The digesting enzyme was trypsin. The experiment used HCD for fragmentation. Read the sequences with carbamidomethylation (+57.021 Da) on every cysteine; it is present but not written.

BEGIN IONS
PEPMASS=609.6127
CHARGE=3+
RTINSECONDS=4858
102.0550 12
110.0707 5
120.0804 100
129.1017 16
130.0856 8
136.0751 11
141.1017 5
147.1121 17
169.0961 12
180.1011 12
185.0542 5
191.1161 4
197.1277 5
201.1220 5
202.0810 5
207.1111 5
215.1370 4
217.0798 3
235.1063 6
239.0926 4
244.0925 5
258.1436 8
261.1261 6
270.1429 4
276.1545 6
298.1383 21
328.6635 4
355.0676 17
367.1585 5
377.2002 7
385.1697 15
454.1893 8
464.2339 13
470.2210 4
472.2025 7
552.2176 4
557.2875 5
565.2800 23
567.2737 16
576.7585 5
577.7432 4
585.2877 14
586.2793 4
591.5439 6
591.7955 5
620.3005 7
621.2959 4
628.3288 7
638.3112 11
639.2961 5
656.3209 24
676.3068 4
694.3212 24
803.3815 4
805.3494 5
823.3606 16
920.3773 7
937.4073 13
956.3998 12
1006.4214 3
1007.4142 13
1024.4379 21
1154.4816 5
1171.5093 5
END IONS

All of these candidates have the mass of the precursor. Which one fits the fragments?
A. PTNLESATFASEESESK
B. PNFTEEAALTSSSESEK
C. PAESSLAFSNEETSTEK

C = PAESSLAFSNEETSTEK.

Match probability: 0.99
Ion assignments:
| m/z | ion |
|---|---|
| 102.06 | Imm-E |
| 120.08 | Imm-F |
| 129.10 | y(1)-H2O |
| 130.09 | y(1)-NH3 |
| 141.10 | a(2) |
| 147.11 | y(1) |
| 169.10 | b(2) |
| 180.10 | y(3)-H2O²⁺ |
| 201.12 | internal SL |
| 202.08 | internal SN |
| 207.11 | internal FS-CO |
| 217.08 | internal ES |
| 235.11 | internal FS |
| 244.09 | internal NE |
| 258.14 | y(2)-H2O |
| 270.14 | a(3) |
| 276.15 | y(2) |
| 298.14 | b(3) |
| 367.16 | b(4)-H2O |
| 377.20 | y(3) |
| 385.17 | b(4) |
| 454.19 | b(5)-H2O |
| 464.23 | y(4) |
| 472.20 | b(5) |
| 557.29 | a(6) |
| 565.28 | y(5) |
| 567.27 | b(6)-H2O |
| 577.74 | y(10)-NH3²⁺ |
| 585.29 | b(6) |
| 628.33 | a(7) |
| 638.31 | b(7)-H2O |
| 656.32 | b(7) |
| 676.31 | y(6)-H2O |
| 694.32 | y(6) |
| 803.38 | b(8) |
| 805.35 | y(7)-H2O |
| 823.36 | y(7) |
| 920.38 | y(8)-NH3 |
| 937.41 | y(8) |
| 1006.42 | y(9)-H2O |
| 1007.41 | y(9)-NH3 |
| 1024.44 | y(9) |
| 1154.48 | y(10)-NH3 |
| 1171.51 | y(10) |